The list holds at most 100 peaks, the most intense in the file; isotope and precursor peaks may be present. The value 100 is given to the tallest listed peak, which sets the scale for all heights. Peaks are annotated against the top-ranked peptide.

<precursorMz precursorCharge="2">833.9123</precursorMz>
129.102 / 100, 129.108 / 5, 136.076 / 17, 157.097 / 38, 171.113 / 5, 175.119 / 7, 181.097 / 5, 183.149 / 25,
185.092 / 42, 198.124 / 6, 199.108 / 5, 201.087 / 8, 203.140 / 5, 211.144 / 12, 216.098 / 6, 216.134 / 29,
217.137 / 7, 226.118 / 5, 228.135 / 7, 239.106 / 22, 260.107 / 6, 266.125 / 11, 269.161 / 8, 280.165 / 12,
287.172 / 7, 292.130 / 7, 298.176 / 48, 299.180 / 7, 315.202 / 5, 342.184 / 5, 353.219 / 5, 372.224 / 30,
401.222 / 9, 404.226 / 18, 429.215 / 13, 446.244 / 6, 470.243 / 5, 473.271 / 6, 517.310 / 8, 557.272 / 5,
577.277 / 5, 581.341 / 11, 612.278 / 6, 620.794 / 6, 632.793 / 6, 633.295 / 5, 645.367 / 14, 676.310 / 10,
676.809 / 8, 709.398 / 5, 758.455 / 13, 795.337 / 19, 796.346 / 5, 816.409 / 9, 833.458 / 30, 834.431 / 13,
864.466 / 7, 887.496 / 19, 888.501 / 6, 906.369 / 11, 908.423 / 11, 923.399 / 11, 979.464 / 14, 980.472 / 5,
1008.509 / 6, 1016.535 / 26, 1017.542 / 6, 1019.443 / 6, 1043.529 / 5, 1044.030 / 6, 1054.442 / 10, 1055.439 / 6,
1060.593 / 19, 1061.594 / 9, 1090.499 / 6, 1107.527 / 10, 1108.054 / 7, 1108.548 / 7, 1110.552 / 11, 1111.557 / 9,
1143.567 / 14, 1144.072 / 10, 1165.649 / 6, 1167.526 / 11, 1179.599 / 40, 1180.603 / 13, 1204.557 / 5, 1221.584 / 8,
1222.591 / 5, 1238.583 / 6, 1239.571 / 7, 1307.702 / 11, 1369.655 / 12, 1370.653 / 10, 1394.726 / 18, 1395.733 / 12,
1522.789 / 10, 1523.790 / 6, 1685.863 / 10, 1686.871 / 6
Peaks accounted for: 203.140 -> y2 +AL, 581.341 -> y5 +HQL, 709.398 -> y6 +Q, 470.243 -> y8^2 +TE, 1110.552 -> y10 +GN, 1369.655 -> y12 +MQ, 185.092 -> b2 +SP, 298.176 -> b3 +I, 429.215 -> b4 +M, 557.272 -> b5 +Q, 612.278 -> b11^2, 676.310 -> b12^2 +Q, 1221.584 -> y11-17, 280.165 -> b3-18, 157.097 -> a2, 401.222 -> a4, 342.184 -> internal PIM, 299.180 -> b3+i, 676.809 -> b12^2+i, 1111.557 -> y10+i, 1222.591 -> y11-17+i, 1370.653 -> y12+i
Peptide call: SPIMQGNTEQHQLAL
Conf.: 0.99
Formula: C70H115N21O24S
Precursor mass error: -2.6 ppm
Share of listed intensity explained: 24%
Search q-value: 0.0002
Residues whose order the peaks leave open: S1-P2, G6-N7, T8-E9, A14-L15

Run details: The sample analysed here came from Homo sapiens. Enzyme: trypsin. These are HCD spectra acquired on Q Exactive HF.